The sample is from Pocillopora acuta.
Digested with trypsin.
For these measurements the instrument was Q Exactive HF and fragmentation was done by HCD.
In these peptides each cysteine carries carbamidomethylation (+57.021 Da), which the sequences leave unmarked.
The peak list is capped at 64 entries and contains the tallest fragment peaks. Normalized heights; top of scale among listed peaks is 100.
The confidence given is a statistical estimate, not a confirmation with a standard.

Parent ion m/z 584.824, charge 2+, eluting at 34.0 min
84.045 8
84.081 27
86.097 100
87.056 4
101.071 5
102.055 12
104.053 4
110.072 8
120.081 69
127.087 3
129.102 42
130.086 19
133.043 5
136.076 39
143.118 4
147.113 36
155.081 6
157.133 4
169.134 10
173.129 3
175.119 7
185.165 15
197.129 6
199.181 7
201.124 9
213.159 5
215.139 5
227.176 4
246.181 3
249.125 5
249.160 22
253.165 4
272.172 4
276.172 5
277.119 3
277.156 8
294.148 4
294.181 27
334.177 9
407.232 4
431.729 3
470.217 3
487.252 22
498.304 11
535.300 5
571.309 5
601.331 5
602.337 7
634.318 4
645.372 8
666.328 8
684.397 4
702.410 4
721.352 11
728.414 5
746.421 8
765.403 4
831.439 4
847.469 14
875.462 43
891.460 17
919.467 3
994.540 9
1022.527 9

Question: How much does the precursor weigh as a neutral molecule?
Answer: The calculation (m/z − 1.00728) × 2 returns 1167.633 Da.

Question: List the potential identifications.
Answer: IRLDFTEFK
ID confidence: high, 99%

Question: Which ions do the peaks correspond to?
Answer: immonium L/I (86.097); immonium F (120.081); b7 (875.462); y1-H2O (129.102); y1 (147.113); y2 (294.181); immonium K-NH3 (84.081); y1-NH3 (130.086); a7 (847.469); immonium E (102.055); b4 (498.304); b8 (1022.527); a8 (994.540); b6 (746.421); y2-NH3 (277.156); b5 (645.372); immonium E-H2O (84.045); b6-H2O (728.414); internal FT (249.125); y2-H2O (276.172); b2-NH3 (253.165); internal EF (277.119)
Apparently also in the isolation window: IAKEEIFGPVMQIM[Oxidation]K (3+), giving y2 (294.148); y3 (407.232); b5 (571.309); y5 (666.328); b6 (684.397); y6 (765.403)